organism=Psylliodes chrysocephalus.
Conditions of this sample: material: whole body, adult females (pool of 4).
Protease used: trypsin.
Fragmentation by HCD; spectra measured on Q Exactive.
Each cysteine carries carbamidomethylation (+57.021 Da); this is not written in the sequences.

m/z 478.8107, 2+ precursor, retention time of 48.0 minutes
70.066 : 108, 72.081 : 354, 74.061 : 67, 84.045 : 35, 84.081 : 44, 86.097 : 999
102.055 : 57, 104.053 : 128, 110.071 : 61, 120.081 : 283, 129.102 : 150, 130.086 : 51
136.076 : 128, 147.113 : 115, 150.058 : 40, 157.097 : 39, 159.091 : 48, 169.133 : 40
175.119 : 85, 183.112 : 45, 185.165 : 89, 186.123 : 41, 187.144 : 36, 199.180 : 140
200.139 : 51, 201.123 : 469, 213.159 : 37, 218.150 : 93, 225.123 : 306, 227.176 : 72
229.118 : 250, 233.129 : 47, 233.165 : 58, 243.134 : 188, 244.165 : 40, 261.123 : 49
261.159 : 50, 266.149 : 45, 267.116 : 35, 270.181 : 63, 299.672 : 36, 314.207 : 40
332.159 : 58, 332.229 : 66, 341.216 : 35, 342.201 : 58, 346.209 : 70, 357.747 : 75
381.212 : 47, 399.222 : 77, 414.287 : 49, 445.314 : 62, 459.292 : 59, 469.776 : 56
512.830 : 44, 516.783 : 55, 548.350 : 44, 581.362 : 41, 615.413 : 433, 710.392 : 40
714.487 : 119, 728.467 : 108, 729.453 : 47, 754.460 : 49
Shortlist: {"(ac)-SLVGILGKK": "99%"}
Modified residues: acetylation on the N-terminus; Chemical formula: C44H81N11O12; Cleavages seen: 7 of 8; Protein: Fatty acid-binding protein, muscle (PSYICH_LOCUS9855, A0A9P0D148); Residues: 2-10; Observed mass: 955.607 Da; Stretches of unproven order: G7-K8
Fragment ions:
imm(V) 72.08
imm(K-NH3) 84.08
imm(L/I) 86.10
a1 102.06
y1-H2O 129.10
y1-NH3 130.09
y1 147.11
internal-VG 157.10
internal-LV-CO 185.17
internal-GK 186.12
internal-IL-CO 199.18
internal-LV 213.16
b2-H2O 225.12
internal-IL 227.18
b2 243.13
internal-LVG 270.18
a3 314.21
y3 332.23
internal-GILG 341.22
b3 342.20
y7^2 357.75
b4-H2O 381.21
b4 399.22
y8^2 414.29
y4 445.31
y6 615.41
y7 714.49